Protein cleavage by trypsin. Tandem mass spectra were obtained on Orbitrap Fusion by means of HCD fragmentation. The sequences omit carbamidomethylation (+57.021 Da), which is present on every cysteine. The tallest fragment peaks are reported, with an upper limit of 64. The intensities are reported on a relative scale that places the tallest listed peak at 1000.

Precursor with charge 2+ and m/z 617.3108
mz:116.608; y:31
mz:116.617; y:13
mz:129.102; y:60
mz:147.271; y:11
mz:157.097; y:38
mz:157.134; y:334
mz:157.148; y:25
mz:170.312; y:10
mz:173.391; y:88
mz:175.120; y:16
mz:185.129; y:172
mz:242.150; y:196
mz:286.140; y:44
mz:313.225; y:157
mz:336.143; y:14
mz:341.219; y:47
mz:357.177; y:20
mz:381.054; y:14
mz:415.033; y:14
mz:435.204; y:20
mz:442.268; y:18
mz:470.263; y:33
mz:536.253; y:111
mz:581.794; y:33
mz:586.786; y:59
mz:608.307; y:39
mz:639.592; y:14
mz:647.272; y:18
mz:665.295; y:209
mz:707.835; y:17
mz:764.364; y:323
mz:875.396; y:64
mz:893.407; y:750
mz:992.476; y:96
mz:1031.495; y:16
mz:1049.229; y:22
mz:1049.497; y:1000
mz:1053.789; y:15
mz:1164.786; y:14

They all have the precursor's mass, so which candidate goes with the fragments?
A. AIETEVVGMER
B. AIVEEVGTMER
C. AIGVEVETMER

C fits best. Match counts for b and y ions: 5 for A, 6 for B and 13 for C.

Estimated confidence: 99%
Ions assigned: 175.12 (y1) | 435.20 (y3) | 536.25 (y4) | 665.30 (y5) | 764.36 (y6) | 893.41 (y7) | 992.48 (y8) | 1049.50 (y9) | 581.79 (y10^2) | 185.13 (b2) | 242.15 (b3) | 341.22 (b4) | 470.26 (b5) | 875.40 (y7-H2O) | 1031.50 (y9-H2O) | 157.13 (a2) | 313.23 (a4) | 442.27 (a5) | 608.31 (prec-H2O^2) | 129.10 (int GV-CO) | 157.10 (int GV) | 286.14 (int GVE)